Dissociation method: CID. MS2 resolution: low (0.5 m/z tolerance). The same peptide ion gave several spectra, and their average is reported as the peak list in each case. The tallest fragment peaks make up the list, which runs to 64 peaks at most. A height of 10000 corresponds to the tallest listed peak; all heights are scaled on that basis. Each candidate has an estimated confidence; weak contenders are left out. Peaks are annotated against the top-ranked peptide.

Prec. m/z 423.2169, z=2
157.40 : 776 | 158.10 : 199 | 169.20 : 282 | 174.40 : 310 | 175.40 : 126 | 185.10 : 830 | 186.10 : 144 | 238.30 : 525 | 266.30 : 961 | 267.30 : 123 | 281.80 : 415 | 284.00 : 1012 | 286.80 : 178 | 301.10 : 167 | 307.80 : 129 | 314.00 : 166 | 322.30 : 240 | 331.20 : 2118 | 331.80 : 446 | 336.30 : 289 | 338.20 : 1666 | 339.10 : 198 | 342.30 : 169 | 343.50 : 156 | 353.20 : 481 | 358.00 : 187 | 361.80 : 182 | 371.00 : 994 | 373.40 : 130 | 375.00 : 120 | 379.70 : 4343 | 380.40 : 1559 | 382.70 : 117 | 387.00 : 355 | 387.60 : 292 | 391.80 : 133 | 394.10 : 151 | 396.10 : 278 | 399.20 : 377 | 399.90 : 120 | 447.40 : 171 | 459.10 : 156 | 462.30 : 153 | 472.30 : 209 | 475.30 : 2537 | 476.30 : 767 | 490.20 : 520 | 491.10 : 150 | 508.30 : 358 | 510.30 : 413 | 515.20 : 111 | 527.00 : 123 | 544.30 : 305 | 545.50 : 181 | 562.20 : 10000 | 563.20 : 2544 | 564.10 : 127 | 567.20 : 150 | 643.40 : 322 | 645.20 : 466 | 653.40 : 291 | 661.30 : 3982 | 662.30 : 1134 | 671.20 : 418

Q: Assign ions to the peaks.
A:
| m/z | ion |
|---|---|
| 338.20 | y2 +YR |
| 475.30 | y3 +H |
| 562.20 | y4 +S |
| 281.80 | y4 2+ |
| 661.30 | y5 +V |
| 331.20 | y5 2+ |
| 379.70 | y6 2+ +P |
| 185.10 | b2 +SP |
| 284.00 | b3 +V |
| 508.30 | b5 +SH |
| 671.20 | b6 +Y |
| 544.30 | y4-H2O |
| 266.30 | b3-H2O |
| 353.20 | b4-H2O |
| 490.20 | b5-H2O |
| 653.40 | b6-H2O |
| 371.00 | b4 or y6-H2O 2+ |
| 476.30 | y3 M+1 |
| 491.10 | b5-H2O M+1 |
| 563.20 | y4 M+1 |
| 662.30 | y5 M+1 |

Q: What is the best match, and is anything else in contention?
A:
* SPVSHYR [confident, 99%]

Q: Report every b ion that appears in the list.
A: b2, b3, b5 and b6.